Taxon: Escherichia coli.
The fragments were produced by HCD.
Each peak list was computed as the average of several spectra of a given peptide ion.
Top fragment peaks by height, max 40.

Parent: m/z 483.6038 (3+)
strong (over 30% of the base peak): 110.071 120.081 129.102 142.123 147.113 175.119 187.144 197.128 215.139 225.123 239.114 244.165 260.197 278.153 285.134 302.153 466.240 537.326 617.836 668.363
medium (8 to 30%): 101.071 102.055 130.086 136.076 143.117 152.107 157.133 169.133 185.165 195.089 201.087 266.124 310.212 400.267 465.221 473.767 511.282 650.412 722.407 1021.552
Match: LTGGVDANALHRPK
Match confidence: very strong, 99%
Mods: none
Elemental formula: C62H105N21O19
Explained intensity: 47%
From protein: Transcription termination factor Rho (rho, P0AG30)
Location: 285-298
Taxon: Escherichia coli
Residues the ladder does not order: G3-V5, D6-A9
Peak assignments: 110.071 is H immonium, 129.102 is y1-H2O, 130.086 is y1-NH3, 147.113 is y1, 187.144 is a2, 197.128 is b2-H2O, 215.139 is b2, 244.165 is y2, 400.267 is y3, 511.282 is y9 2+, 537.326 is y4, 617.836 is y12 2+, 650.412 is y5, 668.363 is y13 2+, 1021.552 is y9